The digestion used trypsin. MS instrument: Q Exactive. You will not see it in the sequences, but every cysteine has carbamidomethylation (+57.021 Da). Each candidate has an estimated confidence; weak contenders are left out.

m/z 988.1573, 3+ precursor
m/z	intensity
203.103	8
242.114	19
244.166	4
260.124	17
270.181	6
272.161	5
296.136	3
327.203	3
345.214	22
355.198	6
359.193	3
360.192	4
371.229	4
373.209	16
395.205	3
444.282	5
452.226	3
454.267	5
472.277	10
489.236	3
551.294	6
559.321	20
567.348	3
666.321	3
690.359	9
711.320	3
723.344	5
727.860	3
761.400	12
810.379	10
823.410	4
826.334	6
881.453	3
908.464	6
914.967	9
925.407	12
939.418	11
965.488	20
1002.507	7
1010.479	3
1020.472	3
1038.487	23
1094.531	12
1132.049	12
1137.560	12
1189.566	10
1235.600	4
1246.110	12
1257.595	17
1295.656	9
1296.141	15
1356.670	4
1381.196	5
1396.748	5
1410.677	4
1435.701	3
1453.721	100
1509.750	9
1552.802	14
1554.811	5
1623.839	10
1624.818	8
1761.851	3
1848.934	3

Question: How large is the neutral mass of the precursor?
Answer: 2961.450 Da; that is (m/z − 1.00728) times 3.

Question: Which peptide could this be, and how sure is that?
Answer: TTGIVLDSGDGVSHAVPVYEGFAMPSSIR
Reliability: secure, 99%

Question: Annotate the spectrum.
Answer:
- 203.103: b2
- 242.114: b3-18
- 260.124: b3
- 270.181: int(GIV)
- 272.161: int(TGI)
- 296.136: int(SHA)
- 345.214: a4
- 355.198: b4-18
- 360.192: int(PVY)
- 371.229: int(TGIV)
- 373.209: b4
- 395.205: int(VSHA)
- 444.282: a5
- 454.267: b5-18
- 472.277: b5
- 489.236: int(PVYE)
- 559.321: y5
- 567.348: b6-18
- 690.359: y6
- 761.400: y7
- 908.464: y8
- 965.488: y9
- 1002.507: y19(2+)
- 1094.531: y10
- 1132.049: y22(2+)
- 1189.566: y23(2+)
- 1246.110: y24(2+)
- 1257.595: y11
- 1295.656: y25(2+)
- 1356.670: y12
- 1410.677: b15
- 1435.701: y13-18
- 1453.721: y13
- 1509.750: b16
- 1552.802: y14
- 1623.839: y15

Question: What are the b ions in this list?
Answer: b2, b3, b4, b5, b15 and b16.

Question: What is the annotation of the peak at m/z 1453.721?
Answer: The peak at m/z 1453.721 is assigned to y13, which represents the last 13 residues (PVYEGFAMPSSIR), charge 1+.